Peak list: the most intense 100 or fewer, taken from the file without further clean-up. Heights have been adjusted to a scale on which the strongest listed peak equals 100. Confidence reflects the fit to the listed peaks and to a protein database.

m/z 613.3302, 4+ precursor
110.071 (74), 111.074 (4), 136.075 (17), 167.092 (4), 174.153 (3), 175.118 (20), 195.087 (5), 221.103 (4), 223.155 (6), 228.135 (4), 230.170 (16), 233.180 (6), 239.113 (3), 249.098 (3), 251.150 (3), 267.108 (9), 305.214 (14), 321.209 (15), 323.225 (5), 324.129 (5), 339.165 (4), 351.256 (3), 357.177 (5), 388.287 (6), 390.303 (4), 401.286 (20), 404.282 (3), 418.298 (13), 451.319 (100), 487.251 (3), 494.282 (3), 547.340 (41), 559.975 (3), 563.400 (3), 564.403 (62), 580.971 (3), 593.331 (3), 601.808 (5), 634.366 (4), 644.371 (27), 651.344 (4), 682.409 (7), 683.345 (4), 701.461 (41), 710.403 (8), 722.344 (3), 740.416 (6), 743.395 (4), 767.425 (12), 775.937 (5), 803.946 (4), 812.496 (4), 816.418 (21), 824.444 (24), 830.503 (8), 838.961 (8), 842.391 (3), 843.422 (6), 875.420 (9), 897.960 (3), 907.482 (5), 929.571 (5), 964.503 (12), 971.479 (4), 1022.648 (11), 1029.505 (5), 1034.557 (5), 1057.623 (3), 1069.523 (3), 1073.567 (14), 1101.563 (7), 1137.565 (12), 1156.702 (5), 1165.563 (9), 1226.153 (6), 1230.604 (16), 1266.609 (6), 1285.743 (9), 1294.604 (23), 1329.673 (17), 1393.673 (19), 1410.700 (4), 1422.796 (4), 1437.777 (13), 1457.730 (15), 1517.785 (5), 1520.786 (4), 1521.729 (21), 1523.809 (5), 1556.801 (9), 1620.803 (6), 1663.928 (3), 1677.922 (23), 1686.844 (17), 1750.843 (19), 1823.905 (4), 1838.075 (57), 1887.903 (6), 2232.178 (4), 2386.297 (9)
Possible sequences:
* [+304.2071]-LEYGGM[+15.9949]GHEVQVEHIK[+304.2071] - confident, 99%
Modifications: a TMTpro tag on the N-terminus, oxidation on M6 and a TMTpro tag on K16
Formula: C96[13C]14H174N24[15N]4O32S
Calculated monoisotopic mass: 2449.2921 Da
Precursor error: -0.2 ppm
Intensity explained: 62%
Bond coverage: 15 of 15
Residues the ladder does not order: none
Fragment matches: Imm-H (110.07), Imm-H iso1 (111.07), Imm-Y (136.08), internal GH-28 (167.09), internal GH (195.09), internal HI-28 (223.16), internal VQ (228.14), internal HE-28 (239.11), internal HE-18 (249.10), internal HI (251.15), internal HE (267.11), whole tag (305.21), internal GHE (324.13), internal EVQ-18 (339.17), internal EVQ (357.18), a1 (390.30), b1 (418.30), y1 (451.32), b2 (547.34), y2 (564.40), y13^3 (580.97), y8-18^2 (634.37), a3 (682.41), y3 (701.46), b3 (710.40), y10^2 (740.42), b4 (767.43), y4-18 (812.50), b5 (824.44), y4 (830.50), b13^2 (875.42), b6-64 (907.48), y5 (929.57), b7-64 (964.50), b6 (971.48), y6 (1057.62), b8-64 (1101.56), a8 (1137.57), y7 (1156.70), b8 (1165.56), b9-64 (1230.60), a9 (1266.61), y8 (1285.74), b9 (1294.60), b10-64 (1329.67), b10 (1393.67), y9 (1422.80), b11-64 (1457.73), b11 (1521.73), b12-64 (1556.80), b12 (1620.80)

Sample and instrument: Organism of origin: Mus musculus. The sample: strain: C57BL/6J; genotype: wild type; mixed in run: ages 6, 15, 24 and 30 months. Protease: trypsin. Instrument | Orbitrap Fusion Lumos.